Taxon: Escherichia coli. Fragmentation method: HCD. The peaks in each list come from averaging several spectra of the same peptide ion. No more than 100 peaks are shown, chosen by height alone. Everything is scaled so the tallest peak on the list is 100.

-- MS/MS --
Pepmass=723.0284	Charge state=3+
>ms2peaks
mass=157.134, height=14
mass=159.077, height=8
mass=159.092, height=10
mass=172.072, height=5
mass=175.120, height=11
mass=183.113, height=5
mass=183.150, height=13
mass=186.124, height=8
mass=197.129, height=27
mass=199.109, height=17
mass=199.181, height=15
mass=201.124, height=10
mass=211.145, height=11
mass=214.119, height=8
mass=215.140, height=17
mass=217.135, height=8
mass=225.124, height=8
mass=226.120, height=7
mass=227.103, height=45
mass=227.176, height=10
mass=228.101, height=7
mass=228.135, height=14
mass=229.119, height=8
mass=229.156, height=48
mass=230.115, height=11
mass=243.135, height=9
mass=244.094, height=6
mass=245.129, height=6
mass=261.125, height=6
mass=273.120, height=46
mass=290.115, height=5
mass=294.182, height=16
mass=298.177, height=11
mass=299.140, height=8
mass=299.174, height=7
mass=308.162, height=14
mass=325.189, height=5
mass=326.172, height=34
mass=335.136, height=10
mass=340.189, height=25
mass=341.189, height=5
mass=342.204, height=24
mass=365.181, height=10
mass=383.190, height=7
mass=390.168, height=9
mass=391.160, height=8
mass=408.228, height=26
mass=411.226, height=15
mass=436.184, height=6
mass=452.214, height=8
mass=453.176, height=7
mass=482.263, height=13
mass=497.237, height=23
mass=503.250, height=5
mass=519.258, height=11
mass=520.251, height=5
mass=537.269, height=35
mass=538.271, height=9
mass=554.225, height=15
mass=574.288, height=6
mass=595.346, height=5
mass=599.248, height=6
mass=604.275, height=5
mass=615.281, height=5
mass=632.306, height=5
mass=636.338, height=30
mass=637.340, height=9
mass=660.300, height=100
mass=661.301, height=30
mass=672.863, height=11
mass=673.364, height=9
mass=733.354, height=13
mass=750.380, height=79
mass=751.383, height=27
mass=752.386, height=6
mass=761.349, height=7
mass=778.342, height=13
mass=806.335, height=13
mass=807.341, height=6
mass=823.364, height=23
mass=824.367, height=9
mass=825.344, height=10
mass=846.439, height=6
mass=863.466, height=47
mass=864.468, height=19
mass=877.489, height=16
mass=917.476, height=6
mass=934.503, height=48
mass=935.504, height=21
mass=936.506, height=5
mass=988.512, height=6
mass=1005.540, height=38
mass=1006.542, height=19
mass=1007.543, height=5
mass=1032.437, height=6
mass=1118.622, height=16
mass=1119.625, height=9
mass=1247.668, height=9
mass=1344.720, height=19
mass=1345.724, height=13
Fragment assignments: 159.077 -> internal TG, 172.072 -> internal GN, 186.124 -> internal NV-CO, 197.129 -> a2, 199.109 -> internal PE-CO, 201.124 -> internal VE-CO, 214.119 -> internal NV, 215.140 -> internal IT, 225.124 -> b2, 227.103 -> internal PE, 228.135 -> internal LN, 229.119 -> internal VE, 243.135 -> internal EL, 244.094 -> internal EN, 261.125 -> internal YP, 273.120 -> internal TGN, 294.182 -> y2, 298.177 -> a3, 299.174 -> internal ALN, 308.162 -> b3-H2O, 326.172 -> b3, 335.136 -> internal GNY, 340.189 -> internal PEL, 341.189 -> internal PEL isotope, 365.181 -> b4-H2O, 383.190 -> b4, 390.168 -> internal YPE, 391.160 -> internal ENF, 408.228 -> y3, 411.226 -> internal PELA, 436.184 -> internal TGNY, 482.263 -> internal PELAA, 497.237 -> b5, 503.250 -> internal YPEL, 519.258 -> y4-H2O, 537.269 -> y4, 538.271 -> y4 isotope, 595.346 -> internal PELAAL, 632.306 -> a6, 636.338 -> y5, 637.340 -> y5 isotope, 660.300 -> b6, 661.301 -> b6 isotope, 672.863 -> y12 2+, 673.364 -> y12 2+ isotope, 733.354 -> y6-NH3, 750.380 -> y6, 751.383 -> y6 isotope, 752.386 -> y6 2nd isotope, 806.335 -> b7-NH3, 807.341 -> b7-NH3 isotope, 823.364 -> b7, 824.367 -> b7 isotope, 846.439 -> y7-NH3, 863.466 -> y7, 864.468 -> y7 isotope, 917.476 -> y8-NH3, 934.503 -> y8, 935.504 -> y8 isotope, 936.506 -> y8 2nd isotope, 988.512 -> y9-NH3, 1005.540 -> y9, 1006.542 -> y9 isotope, 1007.543 -> y9 2nd isotope, 1032.437 -> b9-NH3, 1118.622 -> y10, 1119.625 -> y10 isotope, 1247.668 -> y11, 1344.720 -> y12, 1345.724 -> y12 isotope
Best match: Q[-17.0265]ITGNYYPELAALNVENFK, firm, 99%
Share of listed intensity explained: 79% | Cleavages seen: 16 of 18 | Stretches of unproven order: Q1-I2, F18-K19